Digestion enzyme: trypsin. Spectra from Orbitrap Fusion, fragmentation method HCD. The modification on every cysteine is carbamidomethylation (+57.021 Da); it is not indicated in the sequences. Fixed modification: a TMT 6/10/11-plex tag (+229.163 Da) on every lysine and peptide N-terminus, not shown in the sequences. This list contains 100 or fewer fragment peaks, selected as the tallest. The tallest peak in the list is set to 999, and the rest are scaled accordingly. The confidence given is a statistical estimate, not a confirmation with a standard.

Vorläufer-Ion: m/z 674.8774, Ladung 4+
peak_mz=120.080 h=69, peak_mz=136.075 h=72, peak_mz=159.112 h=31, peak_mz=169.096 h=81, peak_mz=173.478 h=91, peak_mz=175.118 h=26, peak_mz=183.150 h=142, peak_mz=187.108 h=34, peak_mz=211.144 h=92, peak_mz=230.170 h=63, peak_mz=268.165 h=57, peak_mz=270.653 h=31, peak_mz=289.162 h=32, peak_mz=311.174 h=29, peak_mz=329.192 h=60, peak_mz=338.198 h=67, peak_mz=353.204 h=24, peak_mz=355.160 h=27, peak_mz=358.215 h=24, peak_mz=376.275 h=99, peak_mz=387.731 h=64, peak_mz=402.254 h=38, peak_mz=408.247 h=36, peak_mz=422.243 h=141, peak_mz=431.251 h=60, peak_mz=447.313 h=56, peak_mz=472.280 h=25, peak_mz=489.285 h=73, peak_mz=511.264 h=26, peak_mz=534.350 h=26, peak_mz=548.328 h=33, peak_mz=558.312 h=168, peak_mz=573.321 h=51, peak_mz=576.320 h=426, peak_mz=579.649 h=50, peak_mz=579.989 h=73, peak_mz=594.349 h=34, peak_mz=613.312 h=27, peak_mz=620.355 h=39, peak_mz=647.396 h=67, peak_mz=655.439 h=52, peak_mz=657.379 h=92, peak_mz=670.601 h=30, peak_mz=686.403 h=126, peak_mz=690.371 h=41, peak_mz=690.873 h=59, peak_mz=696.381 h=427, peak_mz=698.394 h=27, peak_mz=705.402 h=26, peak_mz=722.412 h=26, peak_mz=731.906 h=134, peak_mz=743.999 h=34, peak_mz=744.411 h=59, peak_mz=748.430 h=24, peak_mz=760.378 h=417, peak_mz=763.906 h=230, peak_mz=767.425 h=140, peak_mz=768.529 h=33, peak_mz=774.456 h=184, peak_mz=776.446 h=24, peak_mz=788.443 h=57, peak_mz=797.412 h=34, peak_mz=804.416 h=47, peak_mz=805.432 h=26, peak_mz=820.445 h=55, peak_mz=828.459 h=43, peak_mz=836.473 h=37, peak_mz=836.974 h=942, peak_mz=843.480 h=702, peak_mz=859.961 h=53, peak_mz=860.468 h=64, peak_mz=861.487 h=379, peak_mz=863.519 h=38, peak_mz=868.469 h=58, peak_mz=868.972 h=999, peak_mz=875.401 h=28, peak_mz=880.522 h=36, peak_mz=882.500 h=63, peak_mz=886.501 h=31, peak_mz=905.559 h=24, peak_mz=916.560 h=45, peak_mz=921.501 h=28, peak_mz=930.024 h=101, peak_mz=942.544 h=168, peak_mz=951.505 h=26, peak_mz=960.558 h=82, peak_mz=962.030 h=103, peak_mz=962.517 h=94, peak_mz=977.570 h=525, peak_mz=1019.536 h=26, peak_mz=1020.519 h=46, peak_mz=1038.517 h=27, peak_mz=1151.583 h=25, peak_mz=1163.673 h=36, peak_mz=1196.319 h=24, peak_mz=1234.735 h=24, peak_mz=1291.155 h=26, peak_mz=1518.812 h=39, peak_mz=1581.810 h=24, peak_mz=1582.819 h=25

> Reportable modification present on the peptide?
Yes. Modification(s): oxidation on M16.

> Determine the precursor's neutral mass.
The value is 2695.480 Da, the product of (m/z − 1.00728) and 4.

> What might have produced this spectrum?
ATSSVVSVPIFFKDPM[+15.9949]NINR
How sure: 0.99

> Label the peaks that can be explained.
y1+ (175.118); y2+ (289.162); y6+ (760.378); y7+ (875.401); y9++ (690.371); y10++ (763.906); y11++ (820.445); y12++ (868.972); y12+++ (579.649); y14++ (962.030); b2+ (402.254); b3+ (489.285); b4+ (576.320); b6+ (774.456); b7+ (861.487); b8+ (960.558); y6-CH4SO+ (696.381); y10-CH4SO++ (731.906); y11-CH4SO++ (788.443); y12-CH4SO++ (836.974); y12-H2O++ (859.961); y14-CH4SO++ (930.024); b4-H2O+ (558.312); b5-H2O+ (657.379); b7-H2O+ (843.480); b8-H2O+ (942.544); a4+ (548.328); SV-CO internal (159.112); SV-H2O internal (169.096); PI-CO internal (183.150); SV internal (187.108); PI internal (211.144); PIF internal (358.215); FFKD internal (767.425); PIFFKD internal (977.570); imm(F) (120.080); tag ion (230.170); y12+++ isotope (579.989); y9++ isotope (690.873); y12-H2O++ isotope (860.468)

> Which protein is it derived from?
Flagellar associated protein (CHLRE_12g544450v5, A0A2K3D6N5), residues 632 to 651.

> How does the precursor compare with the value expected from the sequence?
The expected m/z is 674.8766, making the error +1.2 ppm.